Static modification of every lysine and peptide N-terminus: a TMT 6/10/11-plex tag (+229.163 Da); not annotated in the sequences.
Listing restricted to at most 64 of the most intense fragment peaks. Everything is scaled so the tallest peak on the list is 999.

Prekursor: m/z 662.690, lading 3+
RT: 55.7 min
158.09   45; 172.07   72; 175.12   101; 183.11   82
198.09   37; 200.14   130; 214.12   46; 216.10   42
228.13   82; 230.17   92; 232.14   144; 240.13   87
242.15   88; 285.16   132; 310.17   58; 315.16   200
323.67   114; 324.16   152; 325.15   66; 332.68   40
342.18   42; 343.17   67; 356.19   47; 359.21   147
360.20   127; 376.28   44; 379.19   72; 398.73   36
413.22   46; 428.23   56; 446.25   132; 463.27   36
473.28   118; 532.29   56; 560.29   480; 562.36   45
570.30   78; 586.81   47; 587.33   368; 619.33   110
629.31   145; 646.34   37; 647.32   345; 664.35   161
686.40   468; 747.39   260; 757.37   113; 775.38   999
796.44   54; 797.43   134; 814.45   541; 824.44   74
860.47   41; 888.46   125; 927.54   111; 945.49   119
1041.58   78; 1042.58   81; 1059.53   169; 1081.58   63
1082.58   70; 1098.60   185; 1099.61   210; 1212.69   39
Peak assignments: y1 = 175.12, y2 = 232.14, y3 = 360.20, y4 = 473.28, y5 = 587.33, y6 = 686.40, y7 = 814.45, y8 = 927.54, y9 = 1041.58, y10 = 1098.60, b1 = 359.21, b2 = 446.25, b3 = 560.29, b4 = 647.32, b5 = 775.38, b6 = 888.46, b7 = 945.49, b8 = 1059.53, y1-NH3 = 158.09, y3-NH3 = 343.17, y5-NH3 = 570.30, y7-NH3 = 797.43, y10-NH3 = 1081.58, b2-H2O = 428.23, b4-H2O = 629.31, b5-H2O = 757.37, a3 = 532.29, a4 = 619.33, a5 = 747.39, a6 = 860.47, int(GN) = 172.07, int(SQ-H2O) = 198.09, int(NI-CO) = 200.14, int(VN) = 214.12, int(SQ) = 216.10, int(NI) = 228.13, int(QI) = 242.15, int(IGN) = 285.16, int(QVN) = 342.18, int(NIQ) = 356.19, int(QIGN) = 413.22, tag ion = 230.17, y9 isotope = 1042.58, y10-NH3 isotope = 1082.58, y10 isotope = 1099.61
Assignment: ESNSQIGNIQVNLQGR (0.99)
Elemental formula: C79[13C]4H141N26[15N]O29
Monoisotopic mass: 1985.0493 Da
Matched intensity: 83%
Backbone bonds with an ion: 15 of 15
Precursor neutral mass: 1985.048 Da
Residues whose order the peaks leave open: none

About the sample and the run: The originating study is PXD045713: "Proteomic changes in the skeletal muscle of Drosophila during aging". The sample under study is from Drosophila melanogaster. Sample details: run type: fraction series; strain: w1118; material: thorax (skeletal muscle), male; mixed conditions: age 1 week and 8 weeks; fraction: 12. Protease used: trypsin. The measurements used Orbitrap Fusion as the mass spectrometer and HCD for fragmentation.